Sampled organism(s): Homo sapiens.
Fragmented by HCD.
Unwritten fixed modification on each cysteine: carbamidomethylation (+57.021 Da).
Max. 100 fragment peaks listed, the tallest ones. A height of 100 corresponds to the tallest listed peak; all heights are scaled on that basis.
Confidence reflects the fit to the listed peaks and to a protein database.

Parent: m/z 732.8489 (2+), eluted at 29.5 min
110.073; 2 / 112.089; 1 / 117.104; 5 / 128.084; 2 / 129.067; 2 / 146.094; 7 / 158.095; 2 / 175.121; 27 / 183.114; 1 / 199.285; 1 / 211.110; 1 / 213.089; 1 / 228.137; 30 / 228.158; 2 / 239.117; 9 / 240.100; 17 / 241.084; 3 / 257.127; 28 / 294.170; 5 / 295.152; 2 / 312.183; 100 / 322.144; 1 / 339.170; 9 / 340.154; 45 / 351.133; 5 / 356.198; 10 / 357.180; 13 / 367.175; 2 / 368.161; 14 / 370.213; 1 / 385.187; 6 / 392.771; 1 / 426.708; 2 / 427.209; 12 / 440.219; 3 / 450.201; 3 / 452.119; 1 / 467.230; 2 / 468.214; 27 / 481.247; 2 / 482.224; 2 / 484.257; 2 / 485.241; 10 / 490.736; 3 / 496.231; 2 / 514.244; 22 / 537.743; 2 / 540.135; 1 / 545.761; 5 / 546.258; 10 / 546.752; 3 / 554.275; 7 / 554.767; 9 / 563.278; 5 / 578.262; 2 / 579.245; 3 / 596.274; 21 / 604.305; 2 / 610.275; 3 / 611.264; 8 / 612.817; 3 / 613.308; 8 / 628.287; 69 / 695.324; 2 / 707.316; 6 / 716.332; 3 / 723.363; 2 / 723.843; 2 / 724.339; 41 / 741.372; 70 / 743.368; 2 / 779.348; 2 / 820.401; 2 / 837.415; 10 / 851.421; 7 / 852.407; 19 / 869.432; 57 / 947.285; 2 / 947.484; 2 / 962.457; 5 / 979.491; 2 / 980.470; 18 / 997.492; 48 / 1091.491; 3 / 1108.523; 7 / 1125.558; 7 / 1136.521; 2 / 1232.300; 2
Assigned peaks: y1 +R = 175.121, y2 +H = 312.183, y3 +D = 427.209, y4 +S = 514.244, y5 +N = 628.287, y6 +L = 741.372, y7 +Q = 869.432, y8 +Q = 997.492, y9 +Q = 1125.558, y9^2 = 563.278, y10^2 +V = 612.817, b2 +(-17.03)-QE = 241.084, b3 +V = 340.154, b4 +Q = 468.214, b5 +Q = 596.274, b6 +Q = 724.339, b7 +L = 837.415, y1-17 = 158.095, y2-18 = 294.170, y2-17 = 295.152, y4-18 = 496.231, y5-18 = 610.275, y5-17 = 611.264, y6-18 = 723.363, y7-18 = 851.421, y7-17 = 852.407, y7-17^2 = 426.708, y8-17 = 980.470, y8-17^2 = 490.736, y9-17 = 1108.523, y9-18^2 = 554.275, y9-17^2 = 554.767, y10-17^2 = 604.305, b3-18 = 322.144, b4-18 = 450.201, b5-18 = 578.262, b5-17 = 579.245, b7-17 = 820.401, a2 = 213.089, a4 = 440.219, precursor-18^2 = 723.843, int. VQ = 228.137, int. QQ = 257.127, int. EVQ-18 = 339.170, int. VQQ = 356.198, int. EVQ = 357.180, int. QQL = 370.213, int. QQQ = 385.187, int. VQQQ = 484.257, int. EVQQ = 485.241, Imm-H = 110.073, Imm-R-17 = 112.089
Peptide candidates:
1. (-17.03)-QEVQQQLNSDHR, confident, 99%
Mods: cyclisation to pyroglutamate on the N-terminus | Formula: C59H93N21O23 | Matched intensity: 85% | Bond coverage: 10 of 11 | Protein: Tektin-2 (TEKT2, Q9UIF3) | Species: Homo sapiens | Residues whose order the peaks leave open: Q1-E2